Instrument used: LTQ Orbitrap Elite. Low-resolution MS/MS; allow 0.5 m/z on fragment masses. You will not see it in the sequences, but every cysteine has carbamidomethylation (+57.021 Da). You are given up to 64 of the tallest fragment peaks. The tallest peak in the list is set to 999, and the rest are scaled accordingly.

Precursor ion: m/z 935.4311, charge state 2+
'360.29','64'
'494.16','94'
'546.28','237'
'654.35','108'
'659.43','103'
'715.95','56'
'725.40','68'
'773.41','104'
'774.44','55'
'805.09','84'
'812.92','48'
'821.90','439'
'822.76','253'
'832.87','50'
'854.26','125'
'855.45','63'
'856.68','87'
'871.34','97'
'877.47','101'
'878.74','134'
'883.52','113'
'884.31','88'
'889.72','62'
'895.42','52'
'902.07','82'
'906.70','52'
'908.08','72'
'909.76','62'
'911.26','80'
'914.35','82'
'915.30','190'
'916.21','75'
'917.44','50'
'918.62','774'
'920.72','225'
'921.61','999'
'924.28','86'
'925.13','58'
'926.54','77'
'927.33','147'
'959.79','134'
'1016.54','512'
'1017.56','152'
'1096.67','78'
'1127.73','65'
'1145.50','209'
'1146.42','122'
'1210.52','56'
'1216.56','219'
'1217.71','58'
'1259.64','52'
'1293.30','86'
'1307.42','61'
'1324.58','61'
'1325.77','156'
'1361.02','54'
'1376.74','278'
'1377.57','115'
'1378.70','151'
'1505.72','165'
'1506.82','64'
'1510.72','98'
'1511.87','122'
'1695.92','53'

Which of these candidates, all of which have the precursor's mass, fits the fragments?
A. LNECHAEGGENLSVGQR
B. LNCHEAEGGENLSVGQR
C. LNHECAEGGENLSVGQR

C, which is LNHECAEGGENLSVGQR. Matches among the b and y ions: 18 for A, 18 for B and 21 for C.

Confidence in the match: 99%
Peak labels: 360.29 y_3; 494.16 b_4; 546.28 y_5; 654.35 b_5; 659.43 y_6; 725.40 b_6; 773.41 y_7; 774.44 y_7 isotope; 812.92 y_15-H2O++; 821.90 y_15++; 854.26 b_7; 855.45 b_7 isotope; 878.74 y_16++; 911.26 b_8; 926.54 parent-H2O++; 1016.54 y_10; 1017.56 y_10 isotope; 1127.73 y_11-H2O; 1145.50 y_11; 1146.42 y_11 isotope; 1216.56 y_12; 1217.71 y_12 isotope; 1307.42 b_12-NH3; 1324.58 b_12; 1376.74 y_13; 1377.57 y_13 isotope; 1505.72 y_14; 1506.82 y_14 isotope; 1510.72 b_14; 1695.92 b_16